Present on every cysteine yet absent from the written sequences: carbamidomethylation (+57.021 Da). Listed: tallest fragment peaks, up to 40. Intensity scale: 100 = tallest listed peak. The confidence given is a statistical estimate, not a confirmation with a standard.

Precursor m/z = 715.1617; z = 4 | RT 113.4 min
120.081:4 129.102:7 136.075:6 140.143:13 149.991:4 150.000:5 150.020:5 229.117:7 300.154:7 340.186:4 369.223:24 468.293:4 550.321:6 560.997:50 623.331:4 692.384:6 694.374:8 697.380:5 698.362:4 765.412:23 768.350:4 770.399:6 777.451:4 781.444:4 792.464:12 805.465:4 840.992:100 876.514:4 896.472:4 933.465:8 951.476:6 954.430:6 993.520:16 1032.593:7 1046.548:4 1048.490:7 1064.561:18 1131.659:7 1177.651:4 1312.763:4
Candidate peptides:
1) LPADPSLALDALPPELLVQVLSHVPPR	0.90
Molecular formula: C132H217N33O37
Precursor mass error: +2.2 ppm
Intensity explained: 73%
Bond coverage: 12 of 26
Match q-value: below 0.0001
Source protein: F-box only protein 17 (FBXO17, Q96EF6)
Taxon: Homo sapiens
Neutral mass: 2856.618 Da
Peak assignments: 369.223 y3 +PPR, 468.293 y4 +V, 692.384 y6 +SH, 805.465 y7 +L, 1032.593 y9 +QV, 1131.659 y10 +V, 792.464 y14^2, 840.992 y15^2 +P, 560.997 y15^3, 694.374 b7, 765.412 b8 +A, 993.520 b10 +LD, 1064.561 b11 +A, 1177.651 b12 +L, 1046.548 b11-18, 229.117 int. LD, 300.154 int. ALD, 340.186 int. PEL, 550.321 int. PPELL

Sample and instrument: The sample was taken from Homo sapiens. Recorded for this sample: strain: U2OS; material: cells; genotype: overexpression of TMEM55B-GFP; extract: GFP immunoprecipitation, gel bands. The sample was digested using trypsin. Mass spectrometer Orbitrap Fusion Lumos, fragmentation HCD.